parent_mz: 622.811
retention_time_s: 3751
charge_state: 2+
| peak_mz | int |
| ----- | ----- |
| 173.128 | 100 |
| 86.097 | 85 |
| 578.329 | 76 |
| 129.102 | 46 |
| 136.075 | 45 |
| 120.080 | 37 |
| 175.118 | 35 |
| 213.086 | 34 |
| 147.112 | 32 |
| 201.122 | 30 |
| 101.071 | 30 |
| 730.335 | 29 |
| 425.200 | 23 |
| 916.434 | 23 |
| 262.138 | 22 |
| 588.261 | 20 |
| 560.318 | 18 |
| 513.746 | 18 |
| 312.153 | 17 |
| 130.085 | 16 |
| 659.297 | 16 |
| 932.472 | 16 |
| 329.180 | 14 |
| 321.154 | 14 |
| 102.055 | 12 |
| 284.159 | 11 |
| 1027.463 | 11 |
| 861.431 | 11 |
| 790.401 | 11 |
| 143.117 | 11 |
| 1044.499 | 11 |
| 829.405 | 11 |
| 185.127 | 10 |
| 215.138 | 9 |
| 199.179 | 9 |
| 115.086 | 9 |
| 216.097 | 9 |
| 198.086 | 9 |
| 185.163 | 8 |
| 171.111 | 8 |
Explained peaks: y1 +K = 147.112, y2 +D = 262.138, y3 +Y = 425.200, y4 +Y = 588.261, y5 +A = 659.297, y6 +A = 730.335, y7 +V = 829.405, y8 +S = 916.434, y9 +Q = 1044.499, b2 +SI = 201.122, b3 +Q = 329.180, y1-H2O = 129.102, y1-NH3 = 130.085, y9-NH3 = 1027.463, y9-H2O++ = 513.746, b3-NH3 = 312.153, a2 = 173.128, int(VA-CO) = 143.117, int(VA) = 171.111, int(QS-H2O) = 198.086, int(QS) = 216.097, L/I immonium = 86.097, Q immonium = 101.071, Y immonium = 136.075
Best hit: SIQSVAAYYDK
Reliability: secure, 99%
Chemical formula: C56H85N13O19
Monoisotopic mass: 1243.6085 Da
Intensity explained: 66%
Bond coverage: 9 of 10
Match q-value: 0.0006
Measured neutral mass: 1243.607 Da

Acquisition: Digestion enzyme: trypsin. Run on Q Exactive Plus, fragmented with HCD.